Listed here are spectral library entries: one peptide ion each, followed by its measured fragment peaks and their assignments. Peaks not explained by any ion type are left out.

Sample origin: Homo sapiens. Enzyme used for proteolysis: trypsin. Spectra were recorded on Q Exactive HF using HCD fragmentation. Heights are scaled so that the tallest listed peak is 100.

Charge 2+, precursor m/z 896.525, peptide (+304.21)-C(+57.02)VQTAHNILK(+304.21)
1341.730 / 26 [b9] | 1327.809 / 8 [y9] | 1228.634 / 31 [b8] | 1115.560 / 51 [b7] | 1100.673 / 13 [y7] | 1001.517 / 32 [b6] | 999.627 / 15 [y6] | 973.522 / 14 [a6] | 928.592 / 42 [y5] | 888.015 / 12 [parent-NH3++]
864.458 / 55 [b5] | 846.448 / 14 [b5-H2O] | 836.459 / 8 [a5] | 793.421 / 38 [b4] | 791.531 / 39 [y4] | 692.372 / 46 [b3] | 677.489 / 24 [y3] | 614.825 / 8 [b8++] | 564.404 / 57 [y2] | 564.315 / 28 [b2]
558.283 / 16 [b7++] | 536.318 / 12 [a2] | 465.246 / 45 [b1] | 451.320 / 100 [y1] | 437.250 / 11 [a1] | 305.214 / 25 [cleaved tag]
Certainty: high, 99%

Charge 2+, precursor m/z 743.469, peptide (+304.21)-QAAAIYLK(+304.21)
1053.665 / 21 [y7] | 1035.619 / 25 [b7] | 982.628 / 16 [y6] | 922.534 / 49 [b6] | 911.591 / 21 [y5] | 894.539 / 7 [a6] | 840.553 / 25 [y4] | 759.470 / 79 [b5] | 734.956 / 8 [parent-NH3++] | 731.475 / 11 [a5]
727.469 / 71 [y3] | 646.385 / 99 [b4] | 618.390 / 9 [a4] | 575.348 / 61 [b3] | 564.405 / 42 [y2] | 547.353 / 8 [a3] | 504.311 / 41 [b2] | 451.321 / 100 [y1] | 433.274 / 75 [b1] | 405.279 / 16 [a1]
305.215 / 41 [cleaved tag]
Certainty: high, 99%

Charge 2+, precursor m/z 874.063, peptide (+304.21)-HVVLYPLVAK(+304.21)
1108.710 / 11 [y7 isotope] | 1107.708 / 9 [y7] | 994.626 / 17 [y6] | 917.561 / 36 [b5 isotope] | 916.558 / 33 [b5] | 888.562 / 12 [a5] | 831.563 / 77 [y5] | 753.495 / 69 [b4] | 640.411 / 77 [b3] | 621.427 / 25 [y3]
612.416 / 8 [a3] | 541.342 / 82 [b2] | 522.358 / 48 [y2] | 513.348 / 21 [a2] | 451.320 / 53 [y1] | 442.274 / 100 [b1] | 414.279 / 38 [a1] | 310.213 / 13 [int PLV] | 305.215 / 31 [cleaved tag] | 211.144 / 9 [int PL]
Certainty: high, 99%

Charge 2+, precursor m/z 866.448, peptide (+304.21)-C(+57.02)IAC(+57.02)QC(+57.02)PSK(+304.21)
1267.659 / 7 [y8] | 1154.566 / 21 [y7] | 1097.488 / 32 [b6] | 1083.524 / 19 [y6] | 1069.494 / 18 [a6] | 937.454 / 27 [b5] | 923.493 / 8 [y5] | 909.463 / 8 [a5] | 906.468 / 12 [y5-NH3] | 809.400 / 25 [b4]
795.437 / 44 [y4] | 781.403 / 9 [a4] | 649.367 / 42 [b3] | 635.406 / 100 [y3] | 578.330 / 40 [b2] | 550.336 / 17 [a2] | 538.354 / 10 [y2] | 465.245 / 59 [b1] | 451.320 / 37 [y1] | 437.250 / 16 [a1]
305.214 / 25 [cleaved tag]
Certainty: high, 99%

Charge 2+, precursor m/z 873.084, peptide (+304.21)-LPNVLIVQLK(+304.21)
1327.863 / 20 [y9] | 1181.756 / 5 [b8] | 1053.701 / 7 [b7] | 1017.700 / 8 [y6] | 954.632 / 12 [b6] | 904.616 / 11 [y5] | 841.548 / 18 [b5] | 791.532 / 23 [y4] | 728.463 / 15 [b4] | 700.466 / 6 [a4]
692.463 / 19 [y3] | 675.436 / 8 [y3-NH3] | 636.409 / 4 [int PNVLIV] | 629.395 / 9 [b3] | 564.405 / 19 [y2] | 537.340 / 9 [int PNVLI] | 451.320 / 33 [y1] | 424.256 / 15 [int PNVL] | 418.299 / 100 [b1] | 390.304 / 38 [a1]
311.171 / 15 [int PNV] | 305.214 / 27 [cleaved tag] | 212.103 / 8 [int PN]
Certainty: high, 99%

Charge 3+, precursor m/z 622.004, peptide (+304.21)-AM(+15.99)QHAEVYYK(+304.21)
1076.599 / 11 [y6] | 1005.560 / 14 [y5] | 876.517 / 21 [y4] | 777.449 / 53 [y3] | 651.347 / 32 [b3] | 614.384 / 52 [y2] | 587.348 / 38 [b3-CH4SO] | 544.281 / 18 [b7++] | 530.283 / 8 [y6-NH3++] | 523.288 / 15 [b2]
494.746 / 59 [b6++] | 459.292 / 8 [b2-CH4SO] | 451.320 / 62 [y1] | 430.225 / 32 [b5++] | 394.706 / 47 [b4++] | 376.252 / 13 [b1] | 305.215 / 21 [cleaved tag] | 136.076 / 15 [Y immonium] | 110.072 / 100 [H immonium]
Certainty: high, 99%